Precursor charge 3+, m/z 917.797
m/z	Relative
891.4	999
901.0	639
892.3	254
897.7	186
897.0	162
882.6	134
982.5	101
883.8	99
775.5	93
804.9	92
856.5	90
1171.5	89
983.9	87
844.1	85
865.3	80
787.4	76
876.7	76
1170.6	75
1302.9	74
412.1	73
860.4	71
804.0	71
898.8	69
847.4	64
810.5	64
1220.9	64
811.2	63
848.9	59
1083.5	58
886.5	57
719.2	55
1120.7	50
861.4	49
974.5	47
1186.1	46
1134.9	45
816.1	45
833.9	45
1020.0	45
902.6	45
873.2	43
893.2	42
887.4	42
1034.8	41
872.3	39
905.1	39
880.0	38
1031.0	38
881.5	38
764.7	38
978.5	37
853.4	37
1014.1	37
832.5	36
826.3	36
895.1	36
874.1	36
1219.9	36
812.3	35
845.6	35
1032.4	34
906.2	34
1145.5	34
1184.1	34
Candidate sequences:
  ALEATTEHIRQE[Carbamidomethyl]LAVFC[Carbamidomethyl]SPEPPAK [0.15]
  ALEATTEH[Carbamidomethyl]IRQELAVFC[Carbamidomethyl]SPEPPAK [0.15]
Observed mass: 2750.369 Da
Ion assignments (first sequence): y4 412.1 | y9 1032.4 | y20++ 1184.1 | y22+++ 856.5 | b8 853.4 | b13++ 775.5 | b17++ 1014.1 | b20++ 1170.6

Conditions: The enzyme used for digestion was trypsin. The peptide ions were fragmented by CID. Expect fragment mass errors of up to 0.5 m/z.